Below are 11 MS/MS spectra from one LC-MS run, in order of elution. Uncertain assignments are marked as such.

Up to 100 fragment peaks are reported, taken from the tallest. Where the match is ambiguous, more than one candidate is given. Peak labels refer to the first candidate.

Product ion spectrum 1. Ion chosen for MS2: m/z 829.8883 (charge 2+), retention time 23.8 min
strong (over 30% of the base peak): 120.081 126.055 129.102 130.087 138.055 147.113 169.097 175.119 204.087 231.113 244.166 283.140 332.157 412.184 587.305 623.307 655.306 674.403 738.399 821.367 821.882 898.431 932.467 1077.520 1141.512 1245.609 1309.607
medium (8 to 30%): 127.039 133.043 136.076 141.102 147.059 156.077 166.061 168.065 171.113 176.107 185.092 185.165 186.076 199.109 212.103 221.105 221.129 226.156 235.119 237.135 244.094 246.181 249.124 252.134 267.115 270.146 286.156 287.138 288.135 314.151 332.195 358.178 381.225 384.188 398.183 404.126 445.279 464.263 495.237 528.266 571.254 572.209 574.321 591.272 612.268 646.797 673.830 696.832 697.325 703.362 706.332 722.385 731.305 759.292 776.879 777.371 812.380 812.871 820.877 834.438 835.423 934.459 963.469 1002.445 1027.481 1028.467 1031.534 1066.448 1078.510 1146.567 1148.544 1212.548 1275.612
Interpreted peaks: 147.113 (y1); 244.166 (y2); 381.225 (y3); 528.266 (y4); 738.399 (y6); 898.431 (y7); 1027.481 (y8); 1141.512 (y9); 1212.548 (y10); 1309.607 (y11); 655.306 (y11^2+); 249.124 (b2); 129.102 (y1-18); 130.087 (y1-17); 226.156 (y2-18); 464.263 (y4-64); 674.403 (y6-64); 963.469 (y8-64); 1077.520 (y9-64); 1245.609 (y11-64); 623.307 (y11-64^2+); 646.797 (y11-17^2+); 696.832 (y12-18^2+); 697.325 (y12-17^2+); 231.113 (b2-18); 332.157 (b3-18); 221.129 (a2); 820.877 (precursor-18^2+); 821.367 (precursor-17^2+); 252.134 (int. TPA-18); 270.146 (int. TPA); 283.140 (int. PAN); 358.178 (int. PIM[+15.9949]); 384.188 (int. TPAN); 404.126 (int. NQ[+0.9840]C[+57.0215]); 412.184 (int. PANQ[+0.9840]); 495.237 (int. PIM[+15.9949]H); 120.081 (immonium F); 133.043 (immonium C(cam))
Rank 1: FTTPANQ[+0.9840]C[+57.0215]PIM[+15.9949]HPK (98%)
Intensity explained: 54%
Bond coverage: 11 of 13

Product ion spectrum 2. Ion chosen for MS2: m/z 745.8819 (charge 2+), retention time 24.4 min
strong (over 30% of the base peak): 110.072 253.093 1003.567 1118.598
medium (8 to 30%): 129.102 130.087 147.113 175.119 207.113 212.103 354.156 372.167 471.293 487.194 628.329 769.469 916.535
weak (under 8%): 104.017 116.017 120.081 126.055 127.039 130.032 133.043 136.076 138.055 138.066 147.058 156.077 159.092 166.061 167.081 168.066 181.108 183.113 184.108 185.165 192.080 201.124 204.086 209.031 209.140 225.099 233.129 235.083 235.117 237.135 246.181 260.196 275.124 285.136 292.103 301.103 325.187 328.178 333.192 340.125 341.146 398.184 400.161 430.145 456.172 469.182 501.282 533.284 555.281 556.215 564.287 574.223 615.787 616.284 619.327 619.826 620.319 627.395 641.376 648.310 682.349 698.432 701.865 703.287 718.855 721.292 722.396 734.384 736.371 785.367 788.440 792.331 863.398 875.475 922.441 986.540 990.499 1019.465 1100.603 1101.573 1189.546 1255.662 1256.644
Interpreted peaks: 147.113 (y1); 260.196 (y2); 471.293 (y4); 627.395 (y5); 698.432 (y6); 769.469 (y7); 916.535 (y8); 1003.567 (y9); 1118.598 (y10); 1255.662 (y11); 628.329 (y11^2+); 701.865 (y12^2+); 372.167 (b3); 487.194 (b4); 574.223 (b5); 721.292 (b6); 792.331 (b7); 1019.465 (b9); 615.787 (b11^2+); 129.102 (y1-18); 130.087 (y1-17); 986.540 (y9-17); 1101.573 (y10-17); 619.327 (y11-18^2+); 354.156 (b3-18); 469.182 (b4-18); 556.215 (b5-18); 703.287 (b6-18); 207.113 (a2); 736.371 (precursor-18^2+); 184.108 (int. PN-28); 212.103 (int. PN); 225.099 (int. HD-28); 253.093 (int. HD); 285.136 (int. FH); 325.187 (int. PNL); 340.125 (int. HDS); 400.161 (int. FHD); 110.072 (immonium H); 120.081 (immonium F); 616.284 (b11^2+ 13C); 619.826 (y11-18^2+ 13C)
Rank 1: SFHDSFAARPNLK picked at isotope +1 (99%)
Intensity explained: 71%
Bond coverage: 11 of 12

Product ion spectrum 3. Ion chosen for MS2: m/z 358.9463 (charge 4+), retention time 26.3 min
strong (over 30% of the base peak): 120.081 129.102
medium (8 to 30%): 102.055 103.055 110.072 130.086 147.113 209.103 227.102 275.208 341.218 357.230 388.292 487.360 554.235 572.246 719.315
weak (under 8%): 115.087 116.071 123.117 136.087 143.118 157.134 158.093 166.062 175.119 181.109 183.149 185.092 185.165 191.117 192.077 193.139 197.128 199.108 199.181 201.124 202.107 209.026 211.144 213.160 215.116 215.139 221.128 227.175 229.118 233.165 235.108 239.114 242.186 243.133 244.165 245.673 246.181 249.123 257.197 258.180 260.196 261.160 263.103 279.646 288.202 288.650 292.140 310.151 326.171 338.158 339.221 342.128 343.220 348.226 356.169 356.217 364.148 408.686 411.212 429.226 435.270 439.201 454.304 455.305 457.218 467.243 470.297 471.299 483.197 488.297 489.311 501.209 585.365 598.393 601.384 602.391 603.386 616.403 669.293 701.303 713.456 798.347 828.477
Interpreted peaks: 147.113 (y1); 275.208 (y2); 388.292 (y3); 487.360 (y4); 616.403 (y5); 713.456 (y6); 357.230 (y6^2+); 828.477 (y7); 356.169 (b3); 457.218 (b4); 719.315 (b6); 408.686 (b7^2+); 429.226 (b11^3+); 129.102 (y1-18); 130.086 (y1-17); 257.197 (y2-18); 258.180 (y2-17); 598.393 (y5-18); 348.226 (y6-18^2+); 338.158 (b3-18); 701.303 (b6-18); 191.117 (a2); 181.109 (int. AH-28); 185.165 (int. VL-28); 199.108 (int. PE-28); 201.124 (int. EV-28); 209.103 (int. AH); 213.160 (int. VL); 221.128 (int. TF-28); 227.102 (int. PE); 229.118 (int. EV); 235.108 (int. FD-28); 239.114 (int. HT); 242.186 (int. LK); 249.123 (int. TF); 263.103 (int. FD); 292.140 (int. AHT-18); 310.151 (int. AHT); 326.171 (int. PEV); 342.128 (int. DPE); 364.148 (int. TFD); 470.297 (int. EVLK); 501.209 (int. HTFD); 102.055 (immonium E); 110.072 (immonium H); 120.081 (immonium F)
Rank 1: FAHTFDPEVLKK picked at isotope +1 (99%)
Intensity explained: 70%
Bond coverage: 9 of 11

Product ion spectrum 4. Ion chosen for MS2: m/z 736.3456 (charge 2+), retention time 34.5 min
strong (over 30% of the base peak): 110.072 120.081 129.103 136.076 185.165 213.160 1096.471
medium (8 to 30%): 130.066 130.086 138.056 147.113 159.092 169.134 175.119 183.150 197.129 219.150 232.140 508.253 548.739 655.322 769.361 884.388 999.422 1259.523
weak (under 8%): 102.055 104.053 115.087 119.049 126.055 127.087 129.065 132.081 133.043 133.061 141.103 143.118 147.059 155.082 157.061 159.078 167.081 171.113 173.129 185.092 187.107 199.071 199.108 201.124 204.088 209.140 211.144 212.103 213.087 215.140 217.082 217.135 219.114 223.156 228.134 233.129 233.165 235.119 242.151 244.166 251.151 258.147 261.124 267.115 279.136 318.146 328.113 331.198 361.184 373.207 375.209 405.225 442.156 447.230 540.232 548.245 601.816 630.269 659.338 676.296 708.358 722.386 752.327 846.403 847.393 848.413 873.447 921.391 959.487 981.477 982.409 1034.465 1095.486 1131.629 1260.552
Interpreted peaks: 175.119 (y1); 232.140 (y2); 361.184 (y3); 508.253 (y4); 655.322 (y5); 769.361 (y6); 884.388 (y7); 999.422 (y8); 1096.471 (y9); 548.739 (y9^2+); 1259.523 (y10); 630.269 (y10^2+); 213.160 (b2); 540.232 (y9-17^2+); 185.165 (a2); 185.092 (int. PN[+0.9840]-28); 213.087 (int. PN[+0.9840]); 233.129 (int. YP-28); 261.124 (int. YP); 328.113 (int. PN[+0.9840]D); 442.156 (int. PN[+0.9840]DN); 102.055 (immonium E); 120.081 (immonium F); 136.076 (immonium Y)
Rank 1: VLYPN[+0.9840]DNFFEGR (99%)
Intensity explained: 52%
Bond coverage: 10 of 11

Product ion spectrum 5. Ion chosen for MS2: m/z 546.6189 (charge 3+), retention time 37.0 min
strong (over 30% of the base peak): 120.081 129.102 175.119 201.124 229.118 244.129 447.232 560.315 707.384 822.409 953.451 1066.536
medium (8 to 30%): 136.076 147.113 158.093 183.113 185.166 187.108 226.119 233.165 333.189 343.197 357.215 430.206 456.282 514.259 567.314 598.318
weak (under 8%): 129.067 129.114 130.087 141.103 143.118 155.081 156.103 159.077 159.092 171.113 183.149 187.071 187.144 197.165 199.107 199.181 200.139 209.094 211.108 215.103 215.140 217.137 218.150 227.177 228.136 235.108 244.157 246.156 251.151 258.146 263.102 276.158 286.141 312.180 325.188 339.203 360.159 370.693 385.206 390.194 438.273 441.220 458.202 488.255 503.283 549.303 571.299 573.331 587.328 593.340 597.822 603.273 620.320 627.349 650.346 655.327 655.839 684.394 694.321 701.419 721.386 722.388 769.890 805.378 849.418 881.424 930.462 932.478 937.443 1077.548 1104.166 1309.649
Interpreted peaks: 175.119 (y1); 246.156 (y2); 333.189 (y3); 447.232 (y4); 560.315 (y5); 707.384 (y6); 822.409 (y7); 953.451 (y8); 1066.536 (y9); 597.822 (y10^2+); 1309.649 (y11); 655.327 (y11^2+); 229.118 (b2); 684.394 (b6); 930.462 (b8); 158.093 (y1-17); 430.206 (y4-17); 805.378 (y7-17); 211.108 (b2-18); 201.124 (a2); 159.077 (int. SA); 187.108 (int. VD-28); 200.139 (int. IN-28); 215.103 (int. VD); 228.136 (int. IN); 235.108 (int. DF-28); 244.129 (int. DK); 263.102 (int. DF); 343.197 (int. VDK); 357.215 (int. DKI); 360.159 (int. IMD); 456.282 (int. VDKI); 488.255 (int. DKIM); 120.081 (immonium F); 129.114 (immonium R); 598.318 (y10^2+ 13C)
Rank 1: VEVDKIMDFINSAR picked at isotope +1 (99%)
Intensity explained: 65%
Bond coverage: 12 of 13

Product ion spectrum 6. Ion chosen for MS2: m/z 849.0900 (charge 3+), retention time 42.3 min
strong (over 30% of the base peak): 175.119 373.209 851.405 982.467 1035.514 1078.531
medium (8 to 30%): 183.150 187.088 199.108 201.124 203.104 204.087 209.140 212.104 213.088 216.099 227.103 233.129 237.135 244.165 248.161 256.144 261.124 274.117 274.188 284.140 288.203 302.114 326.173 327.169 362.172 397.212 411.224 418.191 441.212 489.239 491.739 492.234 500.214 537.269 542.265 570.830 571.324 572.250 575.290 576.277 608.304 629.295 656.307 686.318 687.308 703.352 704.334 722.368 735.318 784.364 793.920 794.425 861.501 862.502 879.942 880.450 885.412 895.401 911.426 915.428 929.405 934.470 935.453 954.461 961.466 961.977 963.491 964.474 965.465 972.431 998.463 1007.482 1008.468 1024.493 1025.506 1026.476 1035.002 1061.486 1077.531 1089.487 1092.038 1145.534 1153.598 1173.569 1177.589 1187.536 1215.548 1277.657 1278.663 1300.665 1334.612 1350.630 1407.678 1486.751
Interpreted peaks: 175.119 (y1); 489.239 (y4); 576.277 (y5); 704.334 (y6); 851.405 (y7); 964.474 (y8); 1078.531 (y9); 1177.589 (y10); 1278.663 (y11); 1407.678 (y12); 203.104 (b2); 418.191 (b4); 629.295 (b6); 954.461 (b9); 1025.506 (b10); 686.318 (y6-18); 687.308 (y6-17); 1061.486 (y9-17); 1007.482 (b10-18); 1008.468 (b10-17); 1350.630 (b13-18); 326.173 (int. PLD); 397.212 (int. PLDA); 537.269 (int. PNPLD); 608.304 (int. PNPLDA)
Rank 1: TTNTPNPLDAIETVNLFQSQAN[+0.9840]R (55%) / TTNTPNPLDAIETVNLFQSQ[+0.9840]ANR (40%)
Positional isomers that this scan does not fully resolve.

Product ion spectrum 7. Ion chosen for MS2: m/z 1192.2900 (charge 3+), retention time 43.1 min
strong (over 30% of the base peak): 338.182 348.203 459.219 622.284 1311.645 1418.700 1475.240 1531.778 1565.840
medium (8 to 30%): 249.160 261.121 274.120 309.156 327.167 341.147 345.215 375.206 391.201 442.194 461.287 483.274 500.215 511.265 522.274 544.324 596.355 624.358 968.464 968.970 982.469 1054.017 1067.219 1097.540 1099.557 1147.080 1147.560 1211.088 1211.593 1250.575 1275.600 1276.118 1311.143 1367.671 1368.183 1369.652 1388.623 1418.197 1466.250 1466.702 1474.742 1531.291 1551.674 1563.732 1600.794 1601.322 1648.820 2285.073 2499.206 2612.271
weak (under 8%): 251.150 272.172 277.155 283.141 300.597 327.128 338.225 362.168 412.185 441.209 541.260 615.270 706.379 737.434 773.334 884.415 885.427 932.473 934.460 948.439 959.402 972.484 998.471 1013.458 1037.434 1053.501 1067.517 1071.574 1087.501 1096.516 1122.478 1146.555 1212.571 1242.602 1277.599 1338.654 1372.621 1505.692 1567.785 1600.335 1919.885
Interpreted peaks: 338.182 (y2); 884.415 (y8); 1013.458 (y9); 1338.654 (y12); 968.464 (y17^2+); 1146.555 (y21^2+); 1211.088 (y22^2+); 1275.600 (y23^2+); 1311.143 (y24^2+); 1367.671 (y25^2+); 1418.197 (y26^2+); 1474.742 (y27^2+); 1531.291 (y28^2+); 277.155 (b2); 511.265 (b4); 624.358 (b5); 737.434 (b6); 1466.250 (y27-17^2+); 249.160 (a2); 596.355 (a5); 968.970 (y17^2+ 13C); 1211.593 (y22^2+ 13C); 1311.645 (y24^2+ 13C); 1368.183 (y25^2+ 13C); 1418.700 (y26^2+ 13C); 1475.240 (y27^2+ 13C)
Rank 1: IYPHIITIAEEVSGLPALC[+57.0215]RPVEEGGLGFDYR picked at isotope +3 (90%)
Intensity explained: 40%
Bond coverage: 14 of 31

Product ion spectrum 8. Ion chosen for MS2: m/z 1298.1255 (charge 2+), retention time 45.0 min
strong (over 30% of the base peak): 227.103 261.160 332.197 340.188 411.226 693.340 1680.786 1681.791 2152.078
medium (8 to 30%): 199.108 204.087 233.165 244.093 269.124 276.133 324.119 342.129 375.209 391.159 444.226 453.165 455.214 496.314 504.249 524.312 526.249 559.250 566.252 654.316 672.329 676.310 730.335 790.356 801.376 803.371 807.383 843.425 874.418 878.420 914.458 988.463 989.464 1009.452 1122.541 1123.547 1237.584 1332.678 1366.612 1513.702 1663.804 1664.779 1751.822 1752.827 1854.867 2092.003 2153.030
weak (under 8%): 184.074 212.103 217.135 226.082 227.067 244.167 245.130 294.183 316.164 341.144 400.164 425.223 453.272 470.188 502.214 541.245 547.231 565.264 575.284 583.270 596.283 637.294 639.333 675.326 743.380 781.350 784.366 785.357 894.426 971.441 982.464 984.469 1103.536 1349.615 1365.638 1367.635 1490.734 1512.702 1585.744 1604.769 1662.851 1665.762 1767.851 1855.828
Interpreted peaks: 294.183 (y2); 425.223 (y3); 596.283 (y5); 693.340 (y6); 807.383 (y7); 878.420 (y8); 1009.452 (y9); 1122.541 (y10); 1237.584 (y11); 1365.638 (y12); 1512.702 (y13); 1680.786 (y15); 1751.822 (y16); 1103.536 (y20^2+); 261.160 (b2); 504.249 (b4); 730.335 (b6); 843.425 (b7); 914.458 (b8); 676.310 (y6-17); 790.356 (y7-17); 988.463 (y18-18^2+); 2153.030 (b20-17); 233.165 (a2); 269.124 (int. NPG); 316.164 (int. PAF); 324.119 (int. DPE-18); 340.188 (int. PEL); 341.144 (int. QDP); 342.129 (int. DPE); 391.159 (int. FQD); 400.164 (int. PGNM); 411.226 (int. PELA); 444.226 (int. PAFQ); 455.214 (int. DPEL); 470.188 (int. QDPE); 547.231 (int. PGNMF); 559.250 (int. PAFQD); 1123.547 (y10 13C); 1513.702 (y13 13C); 1681.791 (y15 13C); 1752.827 (y16 13C)
Rank 1: IFQDPELAPAFQDIMANPGNMFK picked at isotope +1 (95%)
Intensity explained: 58%
Bond coverage: 17 of 22

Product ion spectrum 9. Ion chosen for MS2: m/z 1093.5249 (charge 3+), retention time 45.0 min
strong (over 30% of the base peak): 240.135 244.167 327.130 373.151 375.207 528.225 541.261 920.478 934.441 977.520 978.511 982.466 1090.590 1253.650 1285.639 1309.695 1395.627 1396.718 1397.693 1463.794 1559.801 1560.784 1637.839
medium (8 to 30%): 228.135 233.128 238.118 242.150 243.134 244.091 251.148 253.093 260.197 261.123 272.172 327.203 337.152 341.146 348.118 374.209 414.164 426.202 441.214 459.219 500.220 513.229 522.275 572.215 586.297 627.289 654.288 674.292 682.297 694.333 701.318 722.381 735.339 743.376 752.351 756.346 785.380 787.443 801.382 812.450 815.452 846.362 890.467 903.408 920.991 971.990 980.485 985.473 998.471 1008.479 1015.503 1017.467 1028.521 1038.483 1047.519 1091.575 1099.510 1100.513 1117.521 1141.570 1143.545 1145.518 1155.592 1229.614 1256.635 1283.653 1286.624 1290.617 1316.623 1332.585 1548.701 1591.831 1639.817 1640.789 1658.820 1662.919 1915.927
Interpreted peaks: 260.197 (y2); 890.467 (y8); 977.520 (y9); 1090.590 (y10); 1253.650 (y11); 1463.794 (y13); 1591.831 (y14); 244.091 (b2); 272.172 (y5-18^2+); 787.443 (y14-18^2+); 373.151 (b3-18)
Rank 1: ENFASYANSSEWADIQPIYLSEAETSILK picked at isotope +2 (60%) / ENFASYAN[+0.9840]SSEWADIQPIYLSEAETSILK picked at isotope +1 (15%)
Deamidation and a 13C precursor both add about 1 Da.

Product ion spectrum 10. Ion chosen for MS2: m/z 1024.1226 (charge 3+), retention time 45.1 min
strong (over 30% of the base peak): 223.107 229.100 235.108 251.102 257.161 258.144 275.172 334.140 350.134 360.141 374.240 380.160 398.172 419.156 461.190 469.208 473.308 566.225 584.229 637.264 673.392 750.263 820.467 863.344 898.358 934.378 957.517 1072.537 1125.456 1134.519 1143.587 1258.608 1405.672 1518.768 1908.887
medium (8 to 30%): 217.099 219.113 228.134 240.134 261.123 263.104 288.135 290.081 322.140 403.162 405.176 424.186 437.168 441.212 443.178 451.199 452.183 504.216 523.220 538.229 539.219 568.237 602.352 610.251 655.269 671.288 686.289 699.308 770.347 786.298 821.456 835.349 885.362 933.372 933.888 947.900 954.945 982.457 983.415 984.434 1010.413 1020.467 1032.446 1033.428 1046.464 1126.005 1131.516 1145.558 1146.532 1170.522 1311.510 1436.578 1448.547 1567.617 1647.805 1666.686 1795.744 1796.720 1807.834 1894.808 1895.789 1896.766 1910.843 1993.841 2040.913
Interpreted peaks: 275.172 (y2); 374.240 (y3); 473.308 (y4); 602.352 (y5); 673.392 (y6); 957.517 (y8); 1072.537 (y9); 1143.587 (y10); 1258.608 (y11); 1405.672 (y12); 1518.768 (y13); 1647.805 (y14); 1807.834 (y15); 1908.887 (y16); 954.945 (y16^2+); 1020.467 (y17^2+); 1134.519 (y19^2+); 235.108 (b2); 398.172 (b3); 469.208 (b4); 1125.456 (b19^2+); 257.161 (y2-18); 258.144 (y2-17); 1126.005 (y19-17^2+); 217.099 (b2-18); 380.160 (b3-18); 451.199 (b4-18); 566.225 (b5-18); 441.212 (a4); 219.113 (int. FA); 223.107 (int. SY-28); 228.134 (int. VQ); 229.100 (int. PM); 251.102 (int. SY); 263.104 (int. DF); 290.081 (int. C[+57.0215]E); 322.140 (int. SYA); 334.140 (int. ADF); 350.134 (int. YAD); 360.141 (int. PMM); 405.176 (int. ADFA); 437.168 (int. SYAD); 461.190 (int. PMMT); 504.216 (int. TC[+57.0215]EL); 750.263 (int. PMMTC[+57.0215]E)
Rank 1: FSYADFAPMMTC[+57.0215]ELFDADHFAEVVQK picked at isotope +1 (98%)
Intensity explained: 63%
Bond coverage: 20 of 25

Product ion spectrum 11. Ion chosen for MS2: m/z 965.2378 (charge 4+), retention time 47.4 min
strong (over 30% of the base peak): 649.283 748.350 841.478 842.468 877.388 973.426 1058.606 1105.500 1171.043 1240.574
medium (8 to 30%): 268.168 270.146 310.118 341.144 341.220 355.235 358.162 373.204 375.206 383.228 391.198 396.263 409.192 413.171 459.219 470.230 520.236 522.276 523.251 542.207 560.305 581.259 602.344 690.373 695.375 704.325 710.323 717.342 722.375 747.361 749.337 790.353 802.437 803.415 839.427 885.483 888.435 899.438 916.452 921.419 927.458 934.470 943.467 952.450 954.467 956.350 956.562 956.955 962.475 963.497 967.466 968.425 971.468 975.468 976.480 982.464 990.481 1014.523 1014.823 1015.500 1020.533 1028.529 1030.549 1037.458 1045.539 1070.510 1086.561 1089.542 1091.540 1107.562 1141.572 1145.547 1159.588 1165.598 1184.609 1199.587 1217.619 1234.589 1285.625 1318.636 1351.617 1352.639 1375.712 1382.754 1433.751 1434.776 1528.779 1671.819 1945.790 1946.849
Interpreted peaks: 391.198 (y3); 520.236 (y4); 649.283 (y5); 748.350 (y6); 877.388 (y7); 990.481 (y8); 1105.500 (y9); 973.426 (y17^2+); 1037.458 (y18^2+); 1171.043 (y21^2+); 341.220 (b3); 956.562 (b9)
Rank 1: LNLAFVANLFNIWPGLKPPGAEEMEDIEVEEESR picked at isotope +1 (80%) / LNLAFVANLFN[+0.9840]IWPGLKPPGAEEMEDIEVEEESR (5%)
Deamidation and a 13C precursor both add about 1 Da.

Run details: organism=Trichuris suis. SDS-PAGE band excised, reduced, alkylated, in-gel trypsin digestion; nano-LC on Acclaim PepMap C18 (25 cm) with acetonitrile/formic acid gradient; Q Exactive HF Orbitrap, positive mode, top-10 HCD data-dependent acquisition. Proteins were subjected to digestion with trypsin.